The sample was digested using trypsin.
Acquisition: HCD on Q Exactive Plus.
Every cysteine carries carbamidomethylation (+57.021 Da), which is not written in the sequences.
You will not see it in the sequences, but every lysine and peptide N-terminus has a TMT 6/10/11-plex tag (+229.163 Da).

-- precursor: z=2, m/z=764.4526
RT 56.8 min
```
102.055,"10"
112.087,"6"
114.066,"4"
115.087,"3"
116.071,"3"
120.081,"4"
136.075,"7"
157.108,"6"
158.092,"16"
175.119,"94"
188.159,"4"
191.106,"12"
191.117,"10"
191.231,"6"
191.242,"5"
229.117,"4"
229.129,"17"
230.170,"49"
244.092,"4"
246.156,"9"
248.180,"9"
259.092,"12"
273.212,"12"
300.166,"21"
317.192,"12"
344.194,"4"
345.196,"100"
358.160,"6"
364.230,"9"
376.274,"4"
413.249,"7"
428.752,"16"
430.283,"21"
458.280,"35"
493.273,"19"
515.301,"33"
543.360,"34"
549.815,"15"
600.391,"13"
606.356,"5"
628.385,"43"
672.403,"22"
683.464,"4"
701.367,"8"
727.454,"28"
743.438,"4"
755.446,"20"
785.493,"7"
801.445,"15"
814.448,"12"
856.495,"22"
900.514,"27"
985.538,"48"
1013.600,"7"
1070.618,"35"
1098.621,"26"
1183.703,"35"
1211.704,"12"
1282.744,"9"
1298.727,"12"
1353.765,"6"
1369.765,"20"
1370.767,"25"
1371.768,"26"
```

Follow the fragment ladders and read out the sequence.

Neutral mass 1526.891 Da (precursor m/z 764.4526, 2+).

The y ladder begins at 19.018 (water plus a proton) and is read from the C-terminus:
y1 175.119: +156.101 = R
y2 246.156: +71.037 = A
y3 317.192: +71.036 = A
y5 543.360: +226.168 = tentatively L/I + L/I
y6 672.403: +129.043 = E
y7 801.445: +129.042 = E
y8 900.514: +99.069 = V
y9 1013.600: +113.086 = L/I
y10 1070.618: +57.018 = G
y11 1183.703: +113.085 = L/I
From the last y ion to the intact peptide (MH+): 344.19 = D with the terminal +229.16

For the b series, read from the N-terminus and start from a proton (1.007):
b1 345.196: +344.189 = D with the terminal +229.16
b2 458.280: +113.084 = L/I
b3 515.301: +57.021 = G
b4 628.385: +113.084 = L/I
b5 727.454: +99.069 = V
b6 856.495: +129.041 = E
b7 985.538: +129.043 = E
b8 1098.621: +113.083 = L/I
b9 1211.704: +113.083 = L/I
b10 1282.744: +71.040 = A
Step from the last b ion to MH+ less water: 227.14 = a gap (could be A + R, or L/I + N, or Q + V, in either order)

The peptide matched here is DLGIVEEIIAAR; its mass is calculated as 1526.887 Da. The masses do not tell L from I, so that choice is not read from the ladders.

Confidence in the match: 0.99
Peak labels:
102.055  Imm-E
112.087  Imm-R-NH3
157.108  y1-H2O
158.092  y1-NH3
175.119  y1
229.117  internal-VE
229.129  y2-NH3
230.170  whole tag
246.156  y2
259.092  internal-EE
300.166  y3-NH3
317.192  y3
345.196  b1
358.160  internal-VEE
413.249  y4-NH3
458.280  b2
515.301  b3
543.360  y5
600.391  a4
628.385  b4
672.403  y6
727.454  b5
755.446  parent-H2O(2+)
801.445  y7
856.495  b6
900.514  y8
985.538  b7
1013.600  y9
1070.618  y10
1098.621  b8
1183.703  y11
1211.704  b9
1282.744  b10